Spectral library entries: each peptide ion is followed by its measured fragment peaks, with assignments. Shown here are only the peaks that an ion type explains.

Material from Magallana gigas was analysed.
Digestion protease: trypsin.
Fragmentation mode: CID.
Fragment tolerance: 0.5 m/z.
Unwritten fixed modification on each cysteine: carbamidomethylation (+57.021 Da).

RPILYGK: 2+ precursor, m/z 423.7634
129.12 / 16.3 "y1-H2O or a1"
136.08 / 3.8 "immonium Y"
147.15 / 20.2 "y1"
186.14 / 9.8 "y2-H2O"
204.16 / 18.9 "y2"
254.28 / 4.4 "b2"
367.35 / 26.6 "b3 or y3"
414.62 / 100.0 "p-H2O^2"
452.40 / 6.1 "a4"
480.38 / 39.4 "y4"
481.39 / 8.4 "y4 13C"
615.42 / 8.4 "a5"
643.45 / 49.6 "b5"
644.39 / 27.1 "b5 13C"
690.47 / 16.1 "y6"
691.48 / 5.5 "y6 13C"
700.47 / 48.1 "b6"
701.47 / 19.1 "b6 13C"
Reliability: near certain

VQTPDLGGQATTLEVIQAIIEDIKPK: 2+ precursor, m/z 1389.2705
485.42 / 19.1 "y4"
729.36 / 12.2 "y6"
824.48 / 12.7 "y7-H2O"
842.48 / 36.5 "y7"
843.47 / 18.5 "y7 13C"
896.53 / 12.9 "b9"
955.51 / 36.9 "y8"
1026.58 / 23.8 "y9"
1027.57 / 14.7 "y9 13C"
1119.42 / 94.9 "y21^2"
1137.66 / 17.5 "y10-NH3"
1154.64 / 20.3 "y10"
1225.44 / 87.4 "y23^2"
1267.77 / 74.5 "y11"
1268.76 / 30.2 "y11 13C"
1275.97 / 100.0 "y24^2"
1282.50 / 18.5 "b13"
1366.82 / 39.0 "y12"
1477.85 / 13.7 "y13-H2O"
1495.84 / 41.8 "y13"
1496.94 / 40.4 "y13 13C"
1608.86 / 24.8 "y14"
1609.93 / 14.3 "y14 13C"
1623.85 / 18.4 "b16"
1710.07 / 27.4 "y15"
1752.03 / 12.3 "b17"
1811.15 / 27.1 "y16"
1812.07 / 35.1 "y16 13C"
1882.27 / 27.3 "y17"
Reliability: near certain

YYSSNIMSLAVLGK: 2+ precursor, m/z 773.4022
687.50 / 27.5 "y7"
711.43 / 18.9 "b6-NH3"
728.38 / 21.8 "b6"
764.61 / 100.0 "p-H2O^2"
818.50 / 63.7 "y8"
819.59 / 16.6 "y8 13C"
931.59 / 22.8 "y9"
1045.36 / 41.4 "y10"
1046.19 / 17.0 "y10 13C"
1132.66 / 16.6 "y11"
1219.63 / 58.4 "y12"
Reliability: near certain

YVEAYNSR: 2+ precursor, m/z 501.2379
235.19 / 32.8 "a2"
263.21 / 26.4 "b2"
376.31 / 5.2 "y3"
392.28 / 7.7 "b3"
463.32 / 8.6 "b4"
464.39 / 2.8 "b4 13C"
492.46 / 88.4 "p-H2O^2"
539.24 / 14.8 "y4"
610.33 / 17.7 "y5"
611.31 / 3.2 "y5 13C"
739.38 / 100.0 "y6"
740.36 / 23.4 "b6"
741.32 / 2.7 "b6 13C"
Reliability: near certain

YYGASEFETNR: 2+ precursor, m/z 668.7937
299.19 / 34.2 "a2"
327.22 / 17.8 "b2"
384.19 / 15.6 "b3"
390.26 / 12.8 "y3"
427.24 / 10.5 "a4"
455.24 / 11.9 "b4"
519.22 / 13.7 "y4"
520.25 / 4.0 "y4 13C"
524.25 / 4.1 "b5-H2O"
542.22 / 4.1 "b5"
587.34 / 15.4 "y10^2"
649.29 / 7.0 "y5-NH3"
653.32 / 7.4 "b6-H2O"
660.03 / 66.2 "p-H2O^2"
795.36 / 20.5 "y6"
796.38 / 6.4 "y6 13C"
818.32 / 3.9 "b7"
864.30 / 4.5 "y7-H2O"
882.37 / 59.9 "y7"
883.35 / 20.5 "y7 13C"
947.42 / 3.9 "b8"
953.40 / 10.8 "y8"
993.42 / 3.9 "y9-NH3"
1010.39 / 100.0 "y9"
1011.39 / 39.4 "y9 13C"
Reliability: near certain

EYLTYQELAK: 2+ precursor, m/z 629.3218
293.23 / 11.3 "b2"
331.36 / 9.1 "y3"
388.32 / 17.7 "b3-H2O"
460.41 / 15.5 "y4"
483.46 / 21.7 "y8^2"
489.30 / 47.5 "b4-H2O"
588.42 / 61.9 "y5"
589.42 / 10.9 "y5 13C"
620.48 / 59.4 "p-H2O^2"
652.26 / 18.3 "b5-H2O"
751.54 / 100.0 "y6"
752.59 / 9.0 "y6 13C"
852.52 / 74.0 "y7"
853.48 / 9.2 "y7 13C"
909.45 / 9.1 "b7-H2O"
965.56 / 23.8 "y8"
1093.60 / 15.8 "b9-H2O"
Reliability: near certain